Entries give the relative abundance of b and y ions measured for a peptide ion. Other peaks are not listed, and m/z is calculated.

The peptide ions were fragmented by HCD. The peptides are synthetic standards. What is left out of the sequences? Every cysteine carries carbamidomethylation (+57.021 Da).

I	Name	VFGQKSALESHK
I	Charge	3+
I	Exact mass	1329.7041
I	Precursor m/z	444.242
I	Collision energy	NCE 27
 mass/charge       RA (%)   annotation
--------------------------------------
     147.113            3           y1
     247.144           11           b2
     284.172            3           y2
     307.169            2       y5(2+)
     371.204            6           y3
     450.251           10       y8(2+)
     500.246            8           y4
     514.280            2       y9(2+)
     542.791           99      y10(2+)
     613.330            6           y5
     616.325          100      y11(2+)
     684.367            6           y6
     718.388            2           b7
     771.400           21           y7
     899.495            9           y8
//

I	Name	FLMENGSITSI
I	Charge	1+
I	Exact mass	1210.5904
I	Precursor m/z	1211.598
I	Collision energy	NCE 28
 mass/charge       RA (%)   annotation
--------------------------------------
     261.160           79           b2
     521.243           72           b4
     635.286           67           b5
     691.362           45           y7
     692.307           88           b6
     779.339          100           b7
     892.423           70           b8
     993.471           70           b9
//

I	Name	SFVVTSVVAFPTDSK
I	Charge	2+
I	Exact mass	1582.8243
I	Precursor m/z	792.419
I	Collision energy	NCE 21
 mass/charge       RA (%)   annotation
--------------------------------------
     147.113            1           y1
     234.145            6           y2
     235.108           27           b2
     334.176           53           b3
     349.172            3           y3
     433.245           28           b4
     450.219            2           y4
     534.292           20           b5
     547.272           75           y5
     576.301            2      y11(2+)
     621.324           10           b6
     625.835            4      y12(2+)
     675.369            5      y13(2+)
     694.341           83           y6
     720.393           15           b7
     765.378           60           y7
     819.461           17           b8
     864.446          100           y8
     890.498           20           b9
     963.515           27           y9
    1037.567           12          b10
    1050.547           36          y10
    1134.619            1          b11
    1151.594           56          y11
    1250.663           28          y12
    1349.731            6          y13
//

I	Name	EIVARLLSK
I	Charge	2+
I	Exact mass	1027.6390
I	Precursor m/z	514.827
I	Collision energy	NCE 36
 mass/charge       RA (%)   annotation
--------------------------------------
     147.113           24           y1
     234.145           37           y2
     243.134           24           b2
     342.202            2           b3
     344.229            2       y6(2+)
     347.229            6           y3
     393.763           15       y7(2+)
     450.305            9       y8(2+)
     460.313            4           y4
     569.341            9           b5
     616.414            9           y5
     682.425            9           b6
     687.451           46           y6
     786.520          100           y7
     795.509           13           b7
     882.541           10           b8
     899.604            5           y8
//